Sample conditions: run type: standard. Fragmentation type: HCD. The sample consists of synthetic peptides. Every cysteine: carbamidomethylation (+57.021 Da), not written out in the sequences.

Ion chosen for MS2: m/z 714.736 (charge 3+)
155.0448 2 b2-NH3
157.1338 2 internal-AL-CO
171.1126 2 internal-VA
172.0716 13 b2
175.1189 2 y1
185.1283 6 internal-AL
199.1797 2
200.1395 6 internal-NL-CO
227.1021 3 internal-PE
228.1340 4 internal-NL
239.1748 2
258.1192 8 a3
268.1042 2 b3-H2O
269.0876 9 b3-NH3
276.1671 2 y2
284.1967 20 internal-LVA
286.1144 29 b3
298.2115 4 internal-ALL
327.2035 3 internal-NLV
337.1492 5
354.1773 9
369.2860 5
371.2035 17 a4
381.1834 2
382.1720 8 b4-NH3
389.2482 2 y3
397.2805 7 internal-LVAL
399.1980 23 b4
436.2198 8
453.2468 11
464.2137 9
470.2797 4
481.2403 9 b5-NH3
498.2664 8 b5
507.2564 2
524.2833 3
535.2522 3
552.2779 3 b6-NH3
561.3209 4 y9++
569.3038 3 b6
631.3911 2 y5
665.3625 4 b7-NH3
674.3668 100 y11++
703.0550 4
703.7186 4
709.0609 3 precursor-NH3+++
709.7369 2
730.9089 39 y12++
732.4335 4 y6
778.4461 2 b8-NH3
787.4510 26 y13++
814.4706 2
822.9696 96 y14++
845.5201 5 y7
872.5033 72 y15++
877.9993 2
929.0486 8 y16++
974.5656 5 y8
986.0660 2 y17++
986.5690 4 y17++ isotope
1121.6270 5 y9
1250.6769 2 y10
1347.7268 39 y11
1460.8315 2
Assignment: GNNLVALLPEFELTNKLTR
Match confidence: 99%
Modified residues: none; Precursor neutral mass: 2141.186 Da